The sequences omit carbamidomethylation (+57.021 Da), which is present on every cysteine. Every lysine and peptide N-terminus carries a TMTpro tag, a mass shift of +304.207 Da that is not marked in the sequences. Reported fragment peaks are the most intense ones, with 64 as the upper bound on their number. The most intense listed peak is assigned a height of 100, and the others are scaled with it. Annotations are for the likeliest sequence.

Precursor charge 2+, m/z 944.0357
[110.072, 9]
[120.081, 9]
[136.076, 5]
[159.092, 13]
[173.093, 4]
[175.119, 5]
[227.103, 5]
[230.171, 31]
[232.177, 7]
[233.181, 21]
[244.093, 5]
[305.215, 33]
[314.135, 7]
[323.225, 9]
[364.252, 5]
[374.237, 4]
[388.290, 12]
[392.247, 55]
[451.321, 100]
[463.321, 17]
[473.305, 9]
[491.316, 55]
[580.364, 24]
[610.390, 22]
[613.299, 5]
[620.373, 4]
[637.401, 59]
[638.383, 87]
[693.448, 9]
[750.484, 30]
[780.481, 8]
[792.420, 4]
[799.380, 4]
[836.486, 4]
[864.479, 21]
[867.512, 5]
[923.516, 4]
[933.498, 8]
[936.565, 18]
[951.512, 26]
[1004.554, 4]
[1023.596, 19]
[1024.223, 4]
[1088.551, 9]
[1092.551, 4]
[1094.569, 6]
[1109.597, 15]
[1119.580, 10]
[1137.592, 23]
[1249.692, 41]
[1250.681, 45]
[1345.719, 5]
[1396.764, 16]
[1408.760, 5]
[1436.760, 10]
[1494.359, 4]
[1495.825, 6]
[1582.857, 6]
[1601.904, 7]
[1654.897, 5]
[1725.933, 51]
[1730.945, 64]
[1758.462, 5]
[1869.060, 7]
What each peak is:
m/z 451.321: y1 +K
m/z 637.401: y2 +W
m/z 750.484: y3 +L
m/z 936.565: y4 +W
m/z 1023.596: y5 +S
m/z 1249.692: y7 +PE
m/z 1396.764: y8 +F
m/z 1495.825: y9 +V
m/z 392.247: b1 +S
m/z 491.316: b2 +V
m/z 638.383: b3 +F
m/z 864.479: b5 +PE
m/z 951.512: b6 +S
m/z 1137.592: b7 +W
m/z 1250.681: b8 +L
m/z 1436.760: b9 +W
m/z 473.305: b2-H2O
m/z 620.373: b3-H2O
m/z 933.498: b6-H2O
m/z 1119.580: b7-H2O
m/z 364.252: a1
m/z 463.321: a2
m/z 610.390: a3
m/z 836.486: a5
m/z 923.516: a6
m/z 1109.597: a7
m/z 1408.760: a9
m/z 227.103: internal PE
m/z 314.135: internal PES
m/z 613.299: internal PESWL
m/z 799.380: internal PESWLW
m/z 120.081: imm F
m/z 159.092: imm W
m/z 305.215: whole tag
Possible identities: {"SVFPESWLWK": "very strong, 99%"}
Formula: C80[13C]14H137N15[15N]4O21; Precursor error: -1.0 ppm; Intensity explained: 70%; Bond coverage: 8 of 9; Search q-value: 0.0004; Protein's organism: Python bivittatus; Neutral mass: 1886.057 Da

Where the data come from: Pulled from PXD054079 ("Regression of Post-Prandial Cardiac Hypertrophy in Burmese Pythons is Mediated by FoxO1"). Species of origin: Python bivittatus. Recorded for this sample: material: heart ventricle tissue; mixed: pooled feeding timepoints (TMT multiplex). The proteins were cleaved with trypsin. The mass spectrometer was Q Exactive HF-X. The peak lists were processed by MaxQuant, which moves fragments of known charge to their 1+ m/z.